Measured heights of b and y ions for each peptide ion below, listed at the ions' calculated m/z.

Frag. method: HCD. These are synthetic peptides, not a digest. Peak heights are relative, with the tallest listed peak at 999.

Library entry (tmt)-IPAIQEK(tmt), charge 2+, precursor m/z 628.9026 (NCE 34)
343.254	999	b1
373.734	10	y4(2+)
376.276	130	y1
440.307	10	b2
457.779	160	y6(2+)
505.318	100	y2
511.344	40	b3
624.428	40	b4
633.377	140	y3
746.461	60	y4
752.487	20	b5
817.498	40	y5
881.529	20	b6
914.551	849	y6

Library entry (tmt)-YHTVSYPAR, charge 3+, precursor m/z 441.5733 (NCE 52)
172.108	20	y3(2+)
175.119	799	y1
246.156	100	y2
265.650	160	b2(2+)
316.174	60	b3(2+)
343.209	320	y3
393.234	999	b1
506.272	60	y4
530.292	170	b2
593.304	90	y5

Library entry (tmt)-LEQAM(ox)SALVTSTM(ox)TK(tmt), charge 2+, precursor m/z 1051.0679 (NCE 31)
343.254	799	b1
376.276	899	y1
472.297	999	b2
477.323	400	y2
600.355	799	b3
624.359	200	y3
671.393	699	b4
725.406	100	y4
812.439	300	y5
818.428	200	b5
905.460	200	b6
913.486	699	y6
976.497	300	b7
1012.555	400	y7
1089.581	300	b8
1125.639	300	y8
1188.650	300	b9
1196.676	100	y9

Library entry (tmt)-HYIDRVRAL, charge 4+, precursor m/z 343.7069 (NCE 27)
132.102	40	y1
184.118	579	b1(2+)
203.139	30	y2
265.650	40	b2(2+)
305.506	30	b5(3+)
307.708	290	y5(2+)
322.192	10	b3(2+)
335.866	60	y8(3+)
359.240	40	y3
365.222	769	y6(2+)
367.229	729	b1
379.705	40	b4(2+)
390.563	10	b7(3+)
421.764	999	y7(2+)
458.309	50	y4
503.296	729	y8(2+)
530.292	70	b2

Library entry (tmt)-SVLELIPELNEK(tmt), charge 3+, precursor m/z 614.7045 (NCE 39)
317.202	60	b1
376.276	270	y1
416.271	150	b2
479.774	210	y6(2+)
505.318	190	y2
529.355	150	b3
619.361	350	y3
658.397	999	b4
732.445	290	y4
771.481	819	b5
861.488	100	y5
884.565	200	b6
958.541	340	y6
1110.661	10	b8

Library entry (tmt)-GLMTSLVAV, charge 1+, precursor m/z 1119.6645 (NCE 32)
287.192	100	b1
400.276	290	b2
531.316	390	b3
632.364	380	b4
719.396	879	b5
832.480	999	b6
931.548	849	b7
1002.586	340	b8

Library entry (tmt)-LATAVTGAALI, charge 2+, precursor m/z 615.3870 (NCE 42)
132.102	60	y1
245.186	80	y2
343.254	120	b1
414.291	160	b2
515.339	220	b3
586.376	999	b4
685.445	390	b5
786.492	100	b6
843.514	270	b7
914.551	190	b8
985.588	70	b9

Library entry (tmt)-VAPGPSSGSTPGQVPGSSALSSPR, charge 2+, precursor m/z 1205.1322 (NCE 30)
175.119	20	y1
272.172	70	y2
329.239	450	b1
359.204	40	y3
400.276	999	b2
446.236	60	y4
497.328	30	b3
554.350	110	b4
559.320	30	y5
630.357	30	y6
717.389	40	y7
738.435	40	b6
804.421	20	y8
825.467	50	b7
861.442	30	y9
882.488	40	b8
928.461	40	y20(2+)
956.972	30	y21(2+)
958.495	689	y10
969.520	70	b9
1005.498	659	y22(2+)
1041.016	410	y23(2+)
1057.564	120	y11
1070.568	270	b10
1185.622	20	y12
1224.642	10	b12
1242.644	30	y13
1339.696	470	y14
1352.701	120	b13
1440.744	80	y15
1451.769	340	b14
1527.776	50	y16
1584.798	80	y17
1671.830	60	y18
1692.875	20	b17
1758.862	20	y19
1779.907	10	b18
1855.914	70	y20
1912.936	60	y21

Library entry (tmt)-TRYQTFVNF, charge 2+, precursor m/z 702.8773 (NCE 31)
166.086	170	y1
280.129	300	y2
331.218	30	b1
379.198	30	y3
389.724	70	b4(2+)
440.248	190	b5(2+)
487.319	70	b2
513.782	799	b6(2+)
563.316	779	b7(2+)
620.338	999	b8(2+)
650.382	40	b3
778.441	70	b4
879.489	140	b5
1026.557	450	b6
1125.625	400	b7
1239.668	100	b8

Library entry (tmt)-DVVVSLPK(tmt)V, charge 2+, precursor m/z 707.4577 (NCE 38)
345.197	509	b1
444.266	450	b2
475.344	40	y2
543.334	509	b3
572.397	999	y3
642.402	340	b4
648.918	140	b8(2+)
685.481	150	y4
729.434	340	b5
772.513	280	y5
842.518	170	b6
871.581	180	y6
970.650	110	y7
1069.718	40	y8

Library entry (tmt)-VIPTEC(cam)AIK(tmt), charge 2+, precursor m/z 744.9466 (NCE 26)
329.239	370	b1
376.276	160	y1
442.323	949	b2
489.360	30	y2
524.289	30	y7(2+)
560.397	20	y3
580.831	90	y8(2+)
720.428	80	y4
769.466	90	b5
950.518	20	y6
1047.571	999	y7
1113.618	130	b8
1160.655	260	y8

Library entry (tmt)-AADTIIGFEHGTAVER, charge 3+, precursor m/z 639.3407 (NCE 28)
175.119	250	y1
301.207	20	b1
304.162	30	y2
372.244	20	b2
385.201	769	y7(2+)
403.230	40	y3
449.723	150	y8(2+)
474.267	80	y4
487.271	200	b3
523.257	190	y9(2+)
551.767	470	y10(2+)
575.315	170	y5
588.319	460	b4
608.309	330	y11(2+)
632.336	949	y6
642.843	420	b10(2+)
664.852	20	y12(2+)
671.354	190	b11(2+)
701.403	999	b5
715.375	130	y13(2+)
721.878	60	b12(2+)
757.396	90	b13(2+)
769.395	619	y7
806.930	80	b14(2+)
808.407	30	y15(2+)
814.487	300	b6
871.509	470	b7
898.438	220	y8
1018.577	90	b8
1045.506	90	y9
1102.528	380	y10
1147.620	280	b9
1215.612	80	y11

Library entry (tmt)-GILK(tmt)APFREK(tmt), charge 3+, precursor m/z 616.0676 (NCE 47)
287.192	799	b1
376.276	999	y1
400.276	739	b2
435.812	270	b4(2+)
453.274	70	y5(2+)
471.331	210	b5(2+)
505.318	270	y2
513.360	400	b3
593.392	60	b7(2+)
667.421	80	y7(2+)
870.618	90	b4
905.541	120	y5
941.655	40	b5
976.578	130	y6
1333.836	80	y7